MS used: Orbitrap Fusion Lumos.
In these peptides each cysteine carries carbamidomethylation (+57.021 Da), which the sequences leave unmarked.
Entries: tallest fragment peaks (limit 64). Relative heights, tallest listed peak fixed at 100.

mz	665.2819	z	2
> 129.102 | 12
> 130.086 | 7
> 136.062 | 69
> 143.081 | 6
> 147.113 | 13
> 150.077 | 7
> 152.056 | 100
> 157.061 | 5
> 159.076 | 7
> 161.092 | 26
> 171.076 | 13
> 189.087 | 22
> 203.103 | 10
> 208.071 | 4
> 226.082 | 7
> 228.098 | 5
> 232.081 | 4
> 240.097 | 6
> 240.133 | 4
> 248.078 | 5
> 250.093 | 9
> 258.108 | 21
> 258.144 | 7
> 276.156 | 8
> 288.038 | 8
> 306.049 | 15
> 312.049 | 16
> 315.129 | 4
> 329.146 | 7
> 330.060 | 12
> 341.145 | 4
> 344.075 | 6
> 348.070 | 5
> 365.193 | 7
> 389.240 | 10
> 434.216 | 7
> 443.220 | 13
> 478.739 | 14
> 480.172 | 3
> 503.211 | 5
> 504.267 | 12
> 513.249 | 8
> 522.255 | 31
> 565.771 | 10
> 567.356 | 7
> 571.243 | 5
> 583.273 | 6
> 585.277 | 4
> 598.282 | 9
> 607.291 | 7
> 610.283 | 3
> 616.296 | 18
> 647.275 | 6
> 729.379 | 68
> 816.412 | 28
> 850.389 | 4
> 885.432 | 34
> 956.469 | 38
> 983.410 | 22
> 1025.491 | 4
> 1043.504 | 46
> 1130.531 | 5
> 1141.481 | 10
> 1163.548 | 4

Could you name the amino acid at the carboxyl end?
Lysine, i.e. K.

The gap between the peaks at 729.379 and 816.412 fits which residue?
Between the peaks lies a gap of 87.033, matching serine (S), for which the residue mass is 87.032.

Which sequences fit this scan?
TSSAS[+79.9663]SPQDLEK (probable, 95%)

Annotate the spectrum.
| m/z | ion |
|---|---|
| 147.113 | y1 |
| 276.156 | y2 |
| 389.240 | y3 |
| 504.267 | y4 |
| 729.379 | y6 |
| 365.193 | y6(2+) |
| 816.412 | y7 |
| 983.410 | y8 |
| 1141.481 | y10 |
| 571.243 | y10(2+) |
| 189.087 | b2 |
| 129.102 | y1-18 |
| 130.086 | y1-17 |
| 258.144 | y2-18 |
| 885.432 | y8-98 |
| 443.220 | y8-98(2+) |
| 478.739 | y9-98(2+) |
| 1043.504 | y10-98 |
| 522.255 | y10-98(2+) |
| 1130.531 | y11-98 |
| 565.771 | y11-98(2+) |
| 171.076 | b2-18 |
| 258.108 | b3-18 |
| 329.146 | b4-18 |
| 503.211 | b6-98 |
| 161.092 | a2 |
| 616.296 | p-98(2+) |
| 159.076 | internal SA |
| 341.145 | internal PQD |
| 583.273 | internal PQDLE |